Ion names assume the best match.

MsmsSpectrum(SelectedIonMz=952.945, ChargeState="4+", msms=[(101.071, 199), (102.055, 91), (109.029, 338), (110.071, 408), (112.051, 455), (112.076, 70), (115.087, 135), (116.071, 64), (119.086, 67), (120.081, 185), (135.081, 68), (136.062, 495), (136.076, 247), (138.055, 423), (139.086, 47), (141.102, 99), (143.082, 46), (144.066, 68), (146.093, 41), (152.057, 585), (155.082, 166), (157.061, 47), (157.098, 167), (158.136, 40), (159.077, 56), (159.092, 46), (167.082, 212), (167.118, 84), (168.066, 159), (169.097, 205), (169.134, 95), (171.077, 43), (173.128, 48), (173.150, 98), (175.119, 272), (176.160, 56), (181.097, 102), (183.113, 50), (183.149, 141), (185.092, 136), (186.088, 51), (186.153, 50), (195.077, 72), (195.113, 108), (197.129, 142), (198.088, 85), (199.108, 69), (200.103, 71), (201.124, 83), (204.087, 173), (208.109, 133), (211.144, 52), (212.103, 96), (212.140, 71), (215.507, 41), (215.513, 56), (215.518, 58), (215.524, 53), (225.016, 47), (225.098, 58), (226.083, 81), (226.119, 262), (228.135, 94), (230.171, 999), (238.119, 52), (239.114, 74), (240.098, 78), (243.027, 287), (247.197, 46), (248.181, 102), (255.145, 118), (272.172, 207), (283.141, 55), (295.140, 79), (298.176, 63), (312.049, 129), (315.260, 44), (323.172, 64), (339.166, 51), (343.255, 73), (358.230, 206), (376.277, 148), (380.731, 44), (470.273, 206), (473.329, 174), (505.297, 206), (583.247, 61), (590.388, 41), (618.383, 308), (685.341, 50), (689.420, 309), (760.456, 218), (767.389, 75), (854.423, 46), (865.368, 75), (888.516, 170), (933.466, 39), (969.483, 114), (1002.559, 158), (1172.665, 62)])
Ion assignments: 175.119 (y1 +R), 272.172 (y2 +P), 470.273 (y4 +PT), 865.368 (y7 +PMS(+79.97)), 358.230 (b1 +(+229.16)-Q), 505.297 (b2 +F), 618.383 (b3 +I), 689.420 (b4 +A), 760.456 (b5 +A), 888.516 (b6 +Q), 1002.559 (b7 +N), 1172.665 (b9 +LG), 255.145 (y2-17), 767.389 (y7-98), 590.388 (a3), 226.119 (GPA internal), 298.176 (SLP internal), 101.071 (imm(Q)), 110.071 (imm(H)), 120.081 (imm(F)), 230.171 (tag ion)
Suggested sequence: (+229.16)-QFIAAQNLGPASGHGTPASSPSSSSLPS(+79.97)PMS(+79.97)PTPR, probability 0.25; or (+229.16)-QFIAAQNLGPASGHGTPASS(+79.97)PSSSSLPSPMS(+79.97)PTPR, probability 0.10; or (+229.16)-QFIAAQNLGPASGHGT(+79.97)PASSPSSSSLPSPMS(+79.97)PTPR, probability 0.05; or (+229.16)-QFIAAQNLGPASGHGTPASSPSSS(+79.97)SLPSPMS(+79.97)PTPR, probability 0.05

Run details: Source organism: Homo sapiens. Sample conditions: strain: iPSC line with NKX2-1 GFP and SFTPC tdTomato reporters; material: iPSC-derived alveolar epithelial type 2 cells; genotype: doxycycline-inducible KRAS G12D in AAVS1; extract: phosphopeptide enrichment; tmt mix: doxycycline vs vehicle. Protease: trypsin. Mass spectrometer used: Q Exactive HF-X. These are deconvoluted peaks, so an ion of higher charge, the precursor included, can appear at its 1+ m/z.